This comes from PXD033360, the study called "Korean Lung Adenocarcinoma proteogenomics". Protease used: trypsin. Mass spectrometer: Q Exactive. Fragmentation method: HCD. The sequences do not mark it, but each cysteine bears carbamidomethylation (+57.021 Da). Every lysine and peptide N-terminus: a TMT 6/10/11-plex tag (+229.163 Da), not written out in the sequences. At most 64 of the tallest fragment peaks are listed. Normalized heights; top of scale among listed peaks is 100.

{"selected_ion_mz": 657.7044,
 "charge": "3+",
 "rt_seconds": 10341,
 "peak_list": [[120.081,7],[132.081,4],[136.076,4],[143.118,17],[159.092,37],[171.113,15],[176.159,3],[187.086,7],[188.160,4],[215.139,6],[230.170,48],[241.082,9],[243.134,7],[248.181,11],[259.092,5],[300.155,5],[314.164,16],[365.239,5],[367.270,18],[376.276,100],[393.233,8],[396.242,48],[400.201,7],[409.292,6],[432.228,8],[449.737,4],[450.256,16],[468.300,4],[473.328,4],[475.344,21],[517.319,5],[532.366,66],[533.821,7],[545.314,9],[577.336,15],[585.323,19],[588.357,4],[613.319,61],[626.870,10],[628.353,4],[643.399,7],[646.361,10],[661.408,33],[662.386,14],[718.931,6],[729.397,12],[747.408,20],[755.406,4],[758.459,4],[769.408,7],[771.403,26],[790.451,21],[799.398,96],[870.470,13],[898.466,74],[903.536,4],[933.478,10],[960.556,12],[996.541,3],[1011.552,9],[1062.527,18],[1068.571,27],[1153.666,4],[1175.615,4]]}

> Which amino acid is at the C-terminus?
Lysine, written K.

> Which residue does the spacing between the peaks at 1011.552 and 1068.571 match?
Delta = 57.019; match: glycine (G) (residue mass 57.021).

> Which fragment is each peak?
  376.276 y1
  475.344 y2
  532.366 y3
  661.408 y4
  790.451 y5
  903.536 y6
  960.556 y7
  393.233 b1
  450.256 b2
  613.319 b3
  799.398 b4
  898.466 b5
  1011.552 b6
  1068.571 b7
  643.399 y4-18
  365.239 a1
  585.323 a3
  771.403 a4
  870.470 a5
  143.118 IG-28 internal
  171.113 IG internal
  215.139 LE-28 internal
  241.082 EE-18 internal
  243.134 LE internal
  259.092 EE internal
  300.155 GLE internal
  136.076 imm. Y
  159.092 imm. W
  230.170 whole tag

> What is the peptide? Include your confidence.
1. YGYWVIGLEEGVK (confidence 99%)